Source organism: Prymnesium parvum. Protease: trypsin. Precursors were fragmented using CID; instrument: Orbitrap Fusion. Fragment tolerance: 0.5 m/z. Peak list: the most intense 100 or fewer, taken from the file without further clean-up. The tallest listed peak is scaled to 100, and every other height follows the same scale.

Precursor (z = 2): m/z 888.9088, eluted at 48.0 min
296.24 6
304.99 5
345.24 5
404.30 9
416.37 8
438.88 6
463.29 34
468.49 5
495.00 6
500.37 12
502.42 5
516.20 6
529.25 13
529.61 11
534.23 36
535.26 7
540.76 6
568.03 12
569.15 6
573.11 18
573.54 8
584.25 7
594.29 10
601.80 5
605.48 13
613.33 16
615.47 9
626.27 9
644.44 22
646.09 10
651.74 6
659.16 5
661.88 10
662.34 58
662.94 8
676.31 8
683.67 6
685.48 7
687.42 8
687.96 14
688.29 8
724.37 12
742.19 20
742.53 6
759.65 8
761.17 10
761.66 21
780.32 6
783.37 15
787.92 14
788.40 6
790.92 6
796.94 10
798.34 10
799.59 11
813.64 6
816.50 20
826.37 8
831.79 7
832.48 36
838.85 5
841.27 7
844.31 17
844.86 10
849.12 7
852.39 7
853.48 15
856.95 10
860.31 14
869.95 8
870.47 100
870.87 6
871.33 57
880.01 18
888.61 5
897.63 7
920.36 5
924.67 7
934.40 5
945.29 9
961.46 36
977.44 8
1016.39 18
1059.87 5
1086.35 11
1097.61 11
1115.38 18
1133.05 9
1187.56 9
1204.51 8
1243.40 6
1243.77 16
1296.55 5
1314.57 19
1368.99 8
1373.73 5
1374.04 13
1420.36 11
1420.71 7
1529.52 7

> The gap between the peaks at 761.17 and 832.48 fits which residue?
The residue matching the gap of 71.31 is alanine (A), residue mass 71.04.

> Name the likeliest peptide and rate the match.
AITASEGDAEAVQAC(+57.02)QR - firm, 99%

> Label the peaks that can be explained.
a5 at 416.37, y3 at 463.29, y4-H2O at 516.20, y4 at 534.23, y4 13C at 535.26, b6 at 573.11, y5-H2O at 644.44, y5 at 662.34, y6 at 761.17, y15++ at 796.94, b9-H2O at 798.34, b9 at 816.50, y7 at 832.48, y16++ at 853.48, p-H2O++ at 880.01, b10 at 945.29, y8 at 961.46, b11 at 1016.39, b12-H2O at 1097.61, b12 at 1115.38, y11-NH3 at 1187.56, y11 at 1204.51, b13 at 1243.77, b14-H2O at 1296.55, b14 at 1314.57, y13 at 1420.71

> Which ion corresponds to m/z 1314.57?
What appears at m/z 1314.57 is b14, namely the first 14 residues (AITASEGDAEAVQA), charge 1+.

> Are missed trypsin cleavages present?
None were missed.